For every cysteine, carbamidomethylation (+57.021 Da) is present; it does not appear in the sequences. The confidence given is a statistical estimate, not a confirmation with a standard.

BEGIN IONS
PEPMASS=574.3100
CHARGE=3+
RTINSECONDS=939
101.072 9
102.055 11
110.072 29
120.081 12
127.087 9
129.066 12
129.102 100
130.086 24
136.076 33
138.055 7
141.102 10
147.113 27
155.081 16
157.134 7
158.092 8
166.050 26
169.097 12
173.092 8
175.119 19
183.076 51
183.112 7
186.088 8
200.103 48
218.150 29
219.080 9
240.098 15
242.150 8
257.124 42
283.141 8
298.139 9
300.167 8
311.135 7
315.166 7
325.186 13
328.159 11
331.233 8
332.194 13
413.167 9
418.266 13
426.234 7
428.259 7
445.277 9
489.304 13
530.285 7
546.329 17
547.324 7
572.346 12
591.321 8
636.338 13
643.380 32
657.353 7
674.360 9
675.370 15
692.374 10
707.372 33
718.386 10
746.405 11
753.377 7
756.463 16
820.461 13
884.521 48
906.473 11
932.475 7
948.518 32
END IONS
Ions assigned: y1-H2O at 129.102 | y10-CH4SO at 884.521 | AQG internal at 257.124 | y7 at 707.372 | y7-CH4SO at 643.380 | y10 at 948.518 | y2 at 218.150 | y1 at 147.113 | y1-NH3 at 130.086 | y8-CH4SO at 756.463 | y4 at 418.266 | y6 at 636.338 | y8 at 820.461 | y5 at 489.304 | AQGA internal at 328.159 | immonium Q at 101.072 | y3 at 331.233 | GAI internal at 242.150 | b2++ at 158.092
Rank 1: WKMKAQGAIAM(+15.99)ASIAK
How sure: probable, 90%
Monoisotopic mass: 1719.9164 Da
Taxon: Homo sapiens
Observed mass: 1719.908 Da

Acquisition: Source species: Homo sapiens. Sample details: material: fibroblast cells; treatment: interleukin 1-beta; extract: nuclear protein fraction; method: data-dependent LC-MS/MS, Q Exactive, label-free. Ions fragmented via HCD.